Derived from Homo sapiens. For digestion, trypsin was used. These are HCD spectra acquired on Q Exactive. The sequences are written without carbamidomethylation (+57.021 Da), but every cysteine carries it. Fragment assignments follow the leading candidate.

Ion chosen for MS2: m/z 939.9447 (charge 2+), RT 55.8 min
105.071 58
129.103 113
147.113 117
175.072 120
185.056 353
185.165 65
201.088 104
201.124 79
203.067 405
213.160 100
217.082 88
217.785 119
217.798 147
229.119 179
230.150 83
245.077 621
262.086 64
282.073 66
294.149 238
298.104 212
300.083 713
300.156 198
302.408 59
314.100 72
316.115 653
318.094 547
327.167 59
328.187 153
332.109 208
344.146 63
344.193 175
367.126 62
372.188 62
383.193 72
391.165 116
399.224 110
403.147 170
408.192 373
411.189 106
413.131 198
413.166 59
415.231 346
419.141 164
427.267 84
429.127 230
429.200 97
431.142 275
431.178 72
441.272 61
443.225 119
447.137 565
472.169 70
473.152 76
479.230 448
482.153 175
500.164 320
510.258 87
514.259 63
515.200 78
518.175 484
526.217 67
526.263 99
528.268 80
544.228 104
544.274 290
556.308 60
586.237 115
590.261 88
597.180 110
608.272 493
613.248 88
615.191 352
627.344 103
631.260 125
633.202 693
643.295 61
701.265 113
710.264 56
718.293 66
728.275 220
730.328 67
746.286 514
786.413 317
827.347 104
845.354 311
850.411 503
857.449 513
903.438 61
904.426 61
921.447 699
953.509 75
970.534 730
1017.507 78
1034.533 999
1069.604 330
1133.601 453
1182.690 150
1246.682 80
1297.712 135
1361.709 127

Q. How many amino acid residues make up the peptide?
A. 16 residues long.

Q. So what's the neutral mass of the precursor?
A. That works out to 1877.875 Da: (m/z − 1.00728) × 2.

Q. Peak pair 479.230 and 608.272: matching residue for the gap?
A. Gap of 129.042 observed, consistent with residue mass 129.043 for glutamate (E).

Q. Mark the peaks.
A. y1-H2O 129.103, y1 147.113, a2 175.072, b2-H2O 185.056, internal-LV-CO 185.165, internal-EA 201.088, internal-DL-CO 201.124, b2 203.067, internal-LV 213.160, internal-DE-CO 217.082, internal-DL 229.119, y2-CH4SO 230.150, internal-DE 245.077, internal-NM(ox) 262.086, y2 294.149, internal-DEA-H2O 298.104, b3-H2O 300.083, internal-ADL 300.156, internal-SDE-H2O 314.100, internal-DEA 316.115, b3 318.094, internal-DLV 328.187, internal-SDE 332.109, y3-CH4SO 344.193, internal-K(gg)E 372.188, y3-NH3 391.165, internal-ADLV 399.224, internal-SDEA 403.147, y3 408.192, y4-CH4SO 415.231, a4 419.141, internal-LAK(gg) 427.267, b4-H2O 429.127, internal-EADL 429.200, internal-DEAD 431.142, internal-DLVL 441.272, internal-AK(gg)E 443.225, b4 447.137, y4 479.230, b5-H2O 500.164, internal-AK(gg)EA 514.259, b5 518.175, y5-CH4SO 544.274, internal-LAK(gg)E 556.308, y5-H2O 590.261, y5 608.272, b6-H2O 615.191, b6 633.202, a7 718.293, b7-H2O 728.275, b7 746.286, y6-CH4SO 786.413, b8-H2O 827.347, b8 845.354, y6 850.411, y7-CH4SO 857.449, y7-H2O 903.438, y7-NH3 904.426, y7 921.447, y8-CH4SO 970.534, y8-NH3 1017.507, y8 1034.533, y9-CH4SO 1069.604, y9 1133.601, y10-CH4SO 1182.690, y10 1246.682, y11-CH4SO 1297.712, y11 1361.709

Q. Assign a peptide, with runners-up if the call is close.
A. DSDEADLVLAK(gg)EANM(ox)K
Conf.: 0.99

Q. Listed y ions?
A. y1, y2, y3, y4, y5, y6, y7, y8, y9, y10 and y11.

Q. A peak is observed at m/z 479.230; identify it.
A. m/z 479.230 corresponds to y4, i.e. the last 4 residues (ANMK), charge 1+.